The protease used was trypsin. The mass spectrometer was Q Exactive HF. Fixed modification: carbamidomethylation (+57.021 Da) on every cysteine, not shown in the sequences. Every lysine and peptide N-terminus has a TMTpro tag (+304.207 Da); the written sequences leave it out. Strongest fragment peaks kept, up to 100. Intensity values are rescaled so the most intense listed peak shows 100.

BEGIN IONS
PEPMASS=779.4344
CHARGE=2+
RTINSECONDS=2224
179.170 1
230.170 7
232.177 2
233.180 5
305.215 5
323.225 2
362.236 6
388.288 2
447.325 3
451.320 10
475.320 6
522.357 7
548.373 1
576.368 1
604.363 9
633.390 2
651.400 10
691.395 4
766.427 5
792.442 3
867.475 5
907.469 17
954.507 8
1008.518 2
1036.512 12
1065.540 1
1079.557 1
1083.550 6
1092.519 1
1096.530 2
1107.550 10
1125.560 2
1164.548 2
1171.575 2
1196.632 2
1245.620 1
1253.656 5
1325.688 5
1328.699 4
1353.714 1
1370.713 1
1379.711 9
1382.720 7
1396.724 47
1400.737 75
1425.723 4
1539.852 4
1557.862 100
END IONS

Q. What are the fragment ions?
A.
precursor: 1557.862
b6: 907.469
b7: 1036.512
y3: 651.400
y1: 451.320
b8: 1107.550
b3: 604.363
y6: 954.507
y2: 522.357
y7: 1083.550
b2: 475.320
b1: 362.236
tag ion: 305.215
y4: 766.427
y5: 867.475
b4: 691.395
b5: 792.442
a2: 447.325
y8: 1196.632
a7: 1008.518
y3-H2O: 633.390
y7-H2O: 1065.540
a3: 576.368
a8: 1079.557

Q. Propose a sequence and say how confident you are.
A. {"GIESTDEAK": 0.99}

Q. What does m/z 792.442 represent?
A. The peak at m/z 792.442 belongs to b5, i.e. the first 5 residues (GIEST), charge 1+.

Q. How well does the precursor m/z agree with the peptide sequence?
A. The m/z should be 779.4344 in theory, so the error is 0.0 ppm.